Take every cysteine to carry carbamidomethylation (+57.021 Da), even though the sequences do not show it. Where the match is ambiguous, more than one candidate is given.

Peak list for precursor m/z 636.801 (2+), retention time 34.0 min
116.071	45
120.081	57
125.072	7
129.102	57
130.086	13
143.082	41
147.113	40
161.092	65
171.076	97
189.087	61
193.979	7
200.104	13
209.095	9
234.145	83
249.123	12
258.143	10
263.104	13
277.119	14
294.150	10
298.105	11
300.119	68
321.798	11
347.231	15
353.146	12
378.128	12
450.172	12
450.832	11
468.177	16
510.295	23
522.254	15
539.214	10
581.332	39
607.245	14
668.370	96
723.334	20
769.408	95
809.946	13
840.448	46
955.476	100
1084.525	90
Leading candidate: STEDATSAYISK
ID confidence: firm, 99%
Close rivals: none in contention
PTMs: none
Chemical formula: C53H85N13O23
Calculated monoisotopic mass: 1271.5881 Da
Taxon: Homo sapiens
Residues whose order the peaks leave open: S1-T2
Peak identities:
| m/z | ion |
|---|---|
| 147.113 | y1 |
| 234.145 | y2 |
| 347.231 | y3 |
| 510.295 | y4 |
| 581.332 | y5 |
| 668.370 | y6 |
| 769.408 | y7 |
| 840.448 | y8 |
| 955.476 | y9 |
| 1084.525 | y10 |
| 189.087 | b2 |
| 129.102 | y1-H2O |
| 130.086 | y1-NH3 |
| 171.076 | b2-H2O |
| 300.119 | b3-H2O |
| 161.092 | a2 |

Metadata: Taxonomy: Homo sapiens. Fragmentation was carried out by HCD.